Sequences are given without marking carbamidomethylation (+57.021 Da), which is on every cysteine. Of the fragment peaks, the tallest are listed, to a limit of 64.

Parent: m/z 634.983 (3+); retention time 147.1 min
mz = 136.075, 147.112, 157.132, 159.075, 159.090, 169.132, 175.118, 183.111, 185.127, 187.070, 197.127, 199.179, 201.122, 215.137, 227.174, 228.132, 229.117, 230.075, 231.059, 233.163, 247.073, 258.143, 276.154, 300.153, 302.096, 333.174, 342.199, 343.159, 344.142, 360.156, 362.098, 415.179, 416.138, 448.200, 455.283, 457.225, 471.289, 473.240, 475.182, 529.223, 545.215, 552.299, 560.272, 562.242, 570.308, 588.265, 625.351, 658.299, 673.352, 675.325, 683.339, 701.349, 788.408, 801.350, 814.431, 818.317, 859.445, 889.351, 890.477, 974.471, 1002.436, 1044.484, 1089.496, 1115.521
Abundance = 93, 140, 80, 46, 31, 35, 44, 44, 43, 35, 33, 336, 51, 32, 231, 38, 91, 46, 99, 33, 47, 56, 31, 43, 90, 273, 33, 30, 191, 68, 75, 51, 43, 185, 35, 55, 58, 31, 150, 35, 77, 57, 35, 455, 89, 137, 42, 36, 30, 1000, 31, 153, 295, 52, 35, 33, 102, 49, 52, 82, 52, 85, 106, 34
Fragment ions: y1 at 147.112 | y2 at 276.154 | y3 at 333.174 | y4 at 448.200 | y5 at 562.242 | y6 at 675.325 | y7 at 788.408 | y8 at 859.445 | y9 at 974.471 | y10 at 1089.496 | b2 at 227.174 | b4 at 455.283 | b5 at 570.308 | b6 at 701.349 | b7 at 814.431 | b9 at 1044.484 | b10 at 1115.521 | y2-H2O at 258.143 | y5-NH3 at 545.215 | y6-NH3 at 658.299 | b5-H2O at 552.299 | b6-H2O at 683.339 | a2 at 199.179 | a6 at 673.352 | AI-CO internal at 157.132 | DA-CO internal at 159.075 | AI internal at 185.127 | DA internal at 187.070 | LD-CO internal at 201.122 | LN internal at 228.132 | LD internal at 229.117 | ND internal at 230.075 | DD internal at 231.059 | DM internal at 247.073 | DAI internal at 300.153 | DDA internal at 302.096 | LLD internal at 342.199 | LND internal at 343.159 | LDD internal at 344.142 | DML internal at 360.156 | DDM internal at 362.098 | LDDA internal at 415.179 | NDGE internal at 416.138 | LLDD internal at 457.225 | LDDM internal at 475.182
Sequence: LLLDDMLDDAILNDGEK 99%
Cleavages seen: 14 of 16
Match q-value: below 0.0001
Protein match: Caspase a (LOC115594230, A0A671UXN2)
Protein positions: 24-40
Measured neutral mass: 1901.927 Da
Residues whose order the peaks leave open: L3-D4

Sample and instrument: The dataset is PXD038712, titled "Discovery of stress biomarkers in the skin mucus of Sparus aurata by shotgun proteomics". This sample is of Sparus aurata origin. Gilthead seabream were exposed to mild and more intense levels of different stressors (overcrowding, repeated net-handling, hypoxia) in triplicate tanks, with four fish per tank sampled. Skin mucus proteomes were profiled by shotgun proteomics to find minimally invasive stress biomarkers and stress-related pathway changes. Experimental condition: material: skin mucus; treatment: hypoxia. Proteins were proteolysed with trypsin. Data acquired on Q Exactive.